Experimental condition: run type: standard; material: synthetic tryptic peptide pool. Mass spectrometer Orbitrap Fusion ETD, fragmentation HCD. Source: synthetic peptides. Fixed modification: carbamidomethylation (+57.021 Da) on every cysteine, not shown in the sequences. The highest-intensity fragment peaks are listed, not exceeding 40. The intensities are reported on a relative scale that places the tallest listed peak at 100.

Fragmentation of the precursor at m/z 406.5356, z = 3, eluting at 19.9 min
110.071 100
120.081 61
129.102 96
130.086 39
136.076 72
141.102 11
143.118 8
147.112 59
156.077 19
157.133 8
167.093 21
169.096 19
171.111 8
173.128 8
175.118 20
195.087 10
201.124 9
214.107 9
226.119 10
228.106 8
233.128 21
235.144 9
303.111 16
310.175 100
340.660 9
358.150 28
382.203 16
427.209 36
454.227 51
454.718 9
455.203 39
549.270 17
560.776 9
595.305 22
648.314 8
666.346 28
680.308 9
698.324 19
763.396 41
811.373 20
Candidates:
  PYGHPAGIDYK (99%)
Modified residues: none
Formula: C57H80N14O16
Precursor error: -2.2 ppm
Backbone bonds with an ion: 7 of 10
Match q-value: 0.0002
Precursor neutral mass: 1216.585 Da
Peptide ends: one end was not made by the enzyme
Order not shown by the fragments: Y2-H4, I8-D9
Annotated peaks:
| m/z | ion |
|---|---|
| 110.071 | H immonium |
| 129.102 | y1-H2O |
| 130.086 | y1-NH3 |
| 136.076 | Y immonium |
| 141.102 | PA-CO internal |
| 143.118 | GI-CO internal |
| 147.112 | y1 |
| 167.093 | GH-CO internal |
| 169.096 | PA internal |
| 171.111 | GI internal |
| 195.087 | GH internal |
| 226.119 | PAG internal |
| 228.106 | b4++ |
| 233.128 | a2 |
| 310.175 | y2 |
| 340.660 | b7++ |
| 358.150 | YGH internal |
| 382.203 | y7++ |
| 427.209 | a4 |
| 454.227 | PAGID internal |
| 454.718 | b9++ |
| 455.203 | b4 |
| 560.776 | y10++ |
| 595.305 | y5 |
| 666.346 | y6 |
| 680.308 | b7 |
| 763.396 | y7 |